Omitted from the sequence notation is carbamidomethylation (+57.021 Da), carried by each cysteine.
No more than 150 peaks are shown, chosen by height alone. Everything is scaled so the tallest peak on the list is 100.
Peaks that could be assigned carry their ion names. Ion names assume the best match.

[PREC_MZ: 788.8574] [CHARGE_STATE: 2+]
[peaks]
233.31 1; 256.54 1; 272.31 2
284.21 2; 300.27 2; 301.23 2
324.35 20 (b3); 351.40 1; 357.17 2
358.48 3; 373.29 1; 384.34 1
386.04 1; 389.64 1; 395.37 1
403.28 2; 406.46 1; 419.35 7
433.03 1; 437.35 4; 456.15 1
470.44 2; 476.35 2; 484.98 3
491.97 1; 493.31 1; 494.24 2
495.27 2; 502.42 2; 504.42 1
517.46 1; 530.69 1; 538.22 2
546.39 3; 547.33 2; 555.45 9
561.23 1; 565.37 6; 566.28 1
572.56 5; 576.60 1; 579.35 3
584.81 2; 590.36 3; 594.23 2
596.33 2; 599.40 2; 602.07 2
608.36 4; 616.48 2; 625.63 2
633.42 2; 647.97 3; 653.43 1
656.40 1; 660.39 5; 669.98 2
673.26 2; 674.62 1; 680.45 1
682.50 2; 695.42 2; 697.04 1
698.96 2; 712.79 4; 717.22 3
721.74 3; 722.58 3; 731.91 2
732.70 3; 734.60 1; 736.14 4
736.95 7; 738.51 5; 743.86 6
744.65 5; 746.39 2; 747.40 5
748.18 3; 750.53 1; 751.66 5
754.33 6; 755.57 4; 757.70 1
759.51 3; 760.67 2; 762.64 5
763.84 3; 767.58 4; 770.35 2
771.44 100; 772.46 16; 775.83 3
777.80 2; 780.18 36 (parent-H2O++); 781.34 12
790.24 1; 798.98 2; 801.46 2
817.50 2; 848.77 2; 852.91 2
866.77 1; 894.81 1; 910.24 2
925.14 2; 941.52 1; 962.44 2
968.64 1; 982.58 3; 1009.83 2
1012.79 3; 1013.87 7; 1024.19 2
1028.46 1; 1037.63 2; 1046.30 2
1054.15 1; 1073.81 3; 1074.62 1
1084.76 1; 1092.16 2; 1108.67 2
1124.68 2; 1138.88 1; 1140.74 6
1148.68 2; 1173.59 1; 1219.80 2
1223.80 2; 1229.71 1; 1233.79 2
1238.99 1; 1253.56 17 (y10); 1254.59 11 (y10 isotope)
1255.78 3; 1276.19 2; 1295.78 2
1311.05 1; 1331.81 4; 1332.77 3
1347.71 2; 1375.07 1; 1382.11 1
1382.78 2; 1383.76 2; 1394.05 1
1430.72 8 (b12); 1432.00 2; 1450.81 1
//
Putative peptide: GS(ph)VTLS(ph)EICLPLK
Assignment confidence: 60%
Other contenders: GSVT(ph)LS(ph)EICLPLK (30%); GS(ph)VT(ph)LSEICLPLK (10%)
The peaks do not settle the modification site.
Neutral mass: 1575.700 Da

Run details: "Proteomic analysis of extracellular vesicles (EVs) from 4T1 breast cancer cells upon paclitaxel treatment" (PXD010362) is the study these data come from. Sample: Mus musculus. The study asks how chemotherapy changes the protein cargo of extracellular vesicles released by mouse 4T1 breast cancer cells. Cells were treated for 72 h with paclitaxel or its vehicle, cremophor, and EVs were isolated by ultracentrifugation for proteomics. Two acquisition batches each hold paired paclitaxel and vehicle samples. Sample details: strain: 4T1; material: extracellular vesicles; treatment: paclitaxel; time: 72 h; medium: EV-depleted medium with 5% FBS. Measurements were performed with LTQ Orbitrap Elite as the instrument. Low-resolution MS/MS; allow 0.5 m/z on fragment masses.